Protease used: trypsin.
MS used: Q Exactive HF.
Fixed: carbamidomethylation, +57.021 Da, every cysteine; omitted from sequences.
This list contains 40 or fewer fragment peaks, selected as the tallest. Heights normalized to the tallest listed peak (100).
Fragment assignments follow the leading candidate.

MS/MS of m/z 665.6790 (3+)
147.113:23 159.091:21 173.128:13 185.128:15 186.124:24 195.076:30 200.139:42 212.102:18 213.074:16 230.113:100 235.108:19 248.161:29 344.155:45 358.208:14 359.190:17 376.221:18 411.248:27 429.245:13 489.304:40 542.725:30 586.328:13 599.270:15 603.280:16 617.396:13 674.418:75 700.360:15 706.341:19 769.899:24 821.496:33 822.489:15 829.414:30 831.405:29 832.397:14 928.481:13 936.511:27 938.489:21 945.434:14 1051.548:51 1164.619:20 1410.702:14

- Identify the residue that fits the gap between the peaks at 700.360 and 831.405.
  The distance between the peaks is 131.045, which fits the residue mass of methionine (M), 131.040.

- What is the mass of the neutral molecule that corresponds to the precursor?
  1994.015 Da, from (m/z − 1.00728) × 3.

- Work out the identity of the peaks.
  y1 at 147.113 | int(GK) at 186.124 | b2-H2O at 212.102 | b2 at 230.113 | y2 at 248.161 | b3 at 344.155 | y3-H2O at 358.208 | y3-NH3 at 359.190 | y3 at 376.221 | y7^2 at 411.248 | y4 at 489.304 | y5 at 617.396 | y6 at 674.418 | b6 at 700.360 | y13^2 at 769.899 | y7 at 821.496 | b7 at 831.405 | y8 at 936.511 | y16-H2O^2 at 938.489 | y9 at 1051.548 | y10 at 1164.619 | y12 at 1410.702

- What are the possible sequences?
    TQNIKDMLDDFGKLQTK - very high

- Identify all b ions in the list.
  b2, b3, b6 and b7.

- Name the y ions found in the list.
  y1, y2, y3, y4, y5, y6, y7, y8, y9, y10, y12 and y13.